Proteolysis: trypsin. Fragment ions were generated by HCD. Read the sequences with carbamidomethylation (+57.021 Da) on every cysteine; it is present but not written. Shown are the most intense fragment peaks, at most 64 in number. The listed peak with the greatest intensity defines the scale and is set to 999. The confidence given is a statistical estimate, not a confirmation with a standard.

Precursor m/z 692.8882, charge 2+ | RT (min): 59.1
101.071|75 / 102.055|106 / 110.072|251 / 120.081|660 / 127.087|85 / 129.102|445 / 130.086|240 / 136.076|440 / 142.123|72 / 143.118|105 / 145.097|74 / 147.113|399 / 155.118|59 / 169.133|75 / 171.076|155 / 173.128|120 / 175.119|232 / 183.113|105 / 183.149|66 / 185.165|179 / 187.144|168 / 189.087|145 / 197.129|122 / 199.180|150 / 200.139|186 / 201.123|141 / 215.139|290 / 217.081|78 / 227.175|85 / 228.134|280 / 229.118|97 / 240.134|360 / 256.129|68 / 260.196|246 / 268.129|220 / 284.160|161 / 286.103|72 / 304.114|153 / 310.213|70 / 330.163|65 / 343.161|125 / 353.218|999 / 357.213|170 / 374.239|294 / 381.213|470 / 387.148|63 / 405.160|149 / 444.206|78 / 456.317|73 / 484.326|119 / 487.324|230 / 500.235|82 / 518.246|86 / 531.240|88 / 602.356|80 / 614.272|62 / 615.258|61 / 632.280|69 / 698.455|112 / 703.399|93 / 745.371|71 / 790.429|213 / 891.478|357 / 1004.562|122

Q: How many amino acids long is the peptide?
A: 13 residues.

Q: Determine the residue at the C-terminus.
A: That is lysine (K).

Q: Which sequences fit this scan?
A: [Gln->pyro-Glu]-QGVILTSTDLNIK, 0.99

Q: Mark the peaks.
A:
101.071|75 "imm(Q)" / 102.055|106 "?" / 110.072|251 "?" / 120.081|660 "?" / 127.087|85 "?" / 129.102|445 "y1-H2O" / 130.086|240 "y1-NH3" / 136.076|440 "?" / 142.123|72 "?" / 143.118|105 "?" / 145.097|74 "?" / 147.113|399 "y1" / 155.118|59 "?" / 169.133|75 "?" / 171.076|155 "?" / 173.128|120 "?" / 175.119|232 "?" / 183.113|105 "?" / 183.149|66 "?" / 185.165|179 "?" / 187.144|168 "?" / 189.087|145 "?" / 197.129|122 "?" / 199.180|150 "?" / 200.139|186 "?" / 201.123|141 "?" / 215.139|290 "?" / 217.081|78 "?" / 227.175|85 "?" / 228.134|280 "?" / 229.118|97 "?" / 240.134|360 "a3" / 256.129|68 "?" / 260.196|246 "y2" / 268.129|220 "b3" / 284.160|161 "?" / 286.103|72 "int(STD-H2O)" / 304.114|153 "int(STD)" / 310.213|70 "?" / 330.163|65 "int(TDL)" / 343.161|125 "int(DLN)" / 353.218|999 "a4" / 357.213|170 "y3-NH3" / 374.239|294 "y3" / 381.213|470 "b4" / 387.148|63 "?" / 405.160|149 "int(TSTD)" / 444.206|78 "int(TDLN)" / 456.317|73 "?" / 484.326|119 "?" / 487.324|230 "y4" / 500.235|82 "?" / 518.246|86 "?" / 531.240|88 "?" / 602.356|80 "y5" / 614.272|62 "?" / 615.258|61 "?" / 632.280|69 "?" / 698.455|112 "?" / 703.399|93 "y6" / 745.371|71 "?" / 790.429|213 "y7" / 891.478|357 "y8" / 1004.562|122 "y9"

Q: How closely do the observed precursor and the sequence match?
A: Since the calculated m/z is 692.8877, the error works out to +0.7 ppm.

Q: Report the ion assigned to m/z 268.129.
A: m/z 268.129 is due to b3, that is, the first 3 residues (QGV), charge 1+.

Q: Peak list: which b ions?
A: b3 and b4.